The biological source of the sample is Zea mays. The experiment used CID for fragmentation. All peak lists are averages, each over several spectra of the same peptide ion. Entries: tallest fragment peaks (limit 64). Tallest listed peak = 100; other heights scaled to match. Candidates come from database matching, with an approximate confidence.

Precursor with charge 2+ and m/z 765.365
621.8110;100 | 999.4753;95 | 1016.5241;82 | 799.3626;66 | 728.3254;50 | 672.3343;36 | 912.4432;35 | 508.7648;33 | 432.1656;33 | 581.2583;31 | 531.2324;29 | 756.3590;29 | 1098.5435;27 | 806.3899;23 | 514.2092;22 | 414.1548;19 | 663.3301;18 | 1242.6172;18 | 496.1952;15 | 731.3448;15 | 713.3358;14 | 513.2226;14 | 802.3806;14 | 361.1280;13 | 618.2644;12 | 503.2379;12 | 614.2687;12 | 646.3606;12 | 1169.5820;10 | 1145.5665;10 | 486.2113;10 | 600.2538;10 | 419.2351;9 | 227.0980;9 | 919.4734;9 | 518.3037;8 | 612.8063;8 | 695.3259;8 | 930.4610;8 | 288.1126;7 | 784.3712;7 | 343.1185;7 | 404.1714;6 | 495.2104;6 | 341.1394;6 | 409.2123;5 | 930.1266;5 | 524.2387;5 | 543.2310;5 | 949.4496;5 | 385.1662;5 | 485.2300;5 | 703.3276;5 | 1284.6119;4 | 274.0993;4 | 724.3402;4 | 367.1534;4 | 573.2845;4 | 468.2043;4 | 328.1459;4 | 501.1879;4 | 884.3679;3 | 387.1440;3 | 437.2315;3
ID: SSADAVSLAFGDAYR (confident, 99%)
Molecular formula: C66H100N18O24
Theoretical neutral mass: 1528.7158 Da
Share of listed intensity explained: 50%
Bonds covered: 10 of 14
Residues whose order the peaks leave open: S1-A3, A13-R15
Explained peaks:
y9 999.4753
y7 799.3626
y6 728.3254
y8 912.4432
b5 432.1656
y5 581.2583
b6 531.2324
y10 1098.5435
b5-H2O 414.1548
b8 731.3448
b8-H2O 713.3358
b6-H2O 513.2226
b9 802.3806
b4 361.1280
b7 618.2644
a6 503.2379
y11 1169.5820
b7-H2O 600.2538
b9-H2O 784.3712
b4-H2O 343.1185
a5 404.1714
y3 409.2123
y4 524.2387
b10 949.4496
y12 1284.6119
int. SAD 274.0993